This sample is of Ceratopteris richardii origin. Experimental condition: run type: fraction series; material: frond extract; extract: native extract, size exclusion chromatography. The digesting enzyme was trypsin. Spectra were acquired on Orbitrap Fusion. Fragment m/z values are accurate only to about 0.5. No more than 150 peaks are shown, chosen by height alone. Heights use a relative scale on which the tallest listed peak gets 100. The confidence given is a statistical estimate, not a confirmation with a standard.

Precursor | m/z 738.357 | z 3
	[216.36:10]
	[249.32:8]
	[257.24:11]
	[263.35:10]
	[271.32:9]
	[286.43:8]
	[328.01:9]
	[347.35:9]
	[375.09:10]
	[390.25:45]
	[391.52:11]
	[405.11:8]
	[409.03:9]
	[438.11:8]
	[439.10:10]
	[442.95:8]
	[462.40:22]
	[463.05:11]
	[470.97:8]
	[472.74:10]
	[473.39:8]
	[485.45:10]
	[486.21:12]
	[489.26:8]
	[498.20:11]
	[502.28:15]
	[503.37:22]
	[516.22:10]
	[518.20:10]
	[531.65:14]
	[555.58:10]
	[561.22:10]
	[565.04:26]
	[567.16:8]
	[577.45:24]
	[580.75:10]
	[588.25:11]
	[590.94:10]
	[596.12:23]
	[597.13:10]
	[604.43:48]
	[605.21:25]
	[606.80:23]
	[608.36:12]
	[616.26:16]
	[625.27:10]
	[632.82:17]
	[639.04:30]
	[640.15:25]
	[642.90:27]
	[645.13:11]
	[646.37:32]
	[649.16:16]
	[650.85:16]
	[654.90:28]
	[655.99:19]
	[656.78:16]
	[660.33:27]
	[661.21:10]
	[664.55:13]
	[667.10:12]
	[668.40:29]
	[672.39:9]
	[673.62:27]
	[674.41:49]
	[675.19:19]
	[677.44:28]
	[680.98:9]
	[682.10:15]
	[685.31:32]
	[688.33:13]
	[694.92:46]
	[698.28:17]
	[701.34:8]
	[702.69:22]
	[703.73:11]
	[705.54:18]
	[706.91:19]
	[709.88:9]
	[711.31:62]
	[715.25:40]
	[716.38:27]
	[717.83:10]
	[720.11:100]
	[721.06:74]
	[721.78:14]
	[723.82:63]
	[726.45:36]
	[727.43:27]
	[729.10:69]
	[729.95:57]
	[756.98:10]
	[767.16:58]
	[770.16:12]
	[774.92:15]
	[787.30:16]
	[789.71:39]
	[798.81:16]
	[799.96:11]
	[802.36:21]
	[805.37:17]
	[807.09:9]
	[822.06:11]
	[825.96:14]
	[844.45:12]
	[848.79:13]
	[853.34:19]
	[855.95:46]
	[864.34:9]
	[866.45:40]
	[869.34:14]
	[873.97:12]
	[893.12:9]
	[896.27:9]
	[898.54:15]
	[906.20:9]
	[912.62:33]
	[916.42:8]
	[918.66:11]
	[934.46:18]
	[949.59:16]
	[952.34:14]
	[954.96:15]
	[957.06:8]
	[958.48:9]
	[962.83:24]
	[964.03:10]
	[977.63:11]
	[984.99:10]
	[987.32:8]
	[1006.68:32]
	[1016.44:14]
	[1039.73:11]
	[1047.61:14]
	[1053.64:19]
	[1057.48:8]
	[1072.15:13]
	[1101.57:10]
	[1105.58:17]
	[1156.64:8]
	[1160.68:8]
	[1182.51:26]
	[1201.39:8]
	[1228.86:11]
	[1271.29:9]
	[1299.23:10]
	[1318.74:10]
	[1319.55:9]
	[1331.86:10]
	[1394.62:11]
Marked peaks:
ion	m/z
y3 +TNR	390.25
y4 +L	503.37
y5 +T	604.43
y6 +Y	767.16
y7 +V	866.45
b2 +KQ	257.24
b5 +DED	616.26
b6 +W	802.36
b11²⁺	674.41
b12²⁺ +V	723.82
b13²⁺ +Y	805.37
b14²⁺ +T	855.95
b15²⁺ +L	912.62
y10-H2O²⁺	567.16
Putative IDs:
#1 KQDEDWLM[Oxidation]GDIVYTLTNR (0.99)
Modified residues: oxidation on M8
Monoisotopic mass: 2212.0470 Da
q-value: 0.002
Source protein: 1,4-alpha-glucan branching enzyme (KP509_17G017100, A0A8T2SVY4)
Residues: 580-597
Precursor neutral mass: 2212.049 Da
Stretches of unproven order: K1-Q2, D3-D5, L7-I11, T16-R18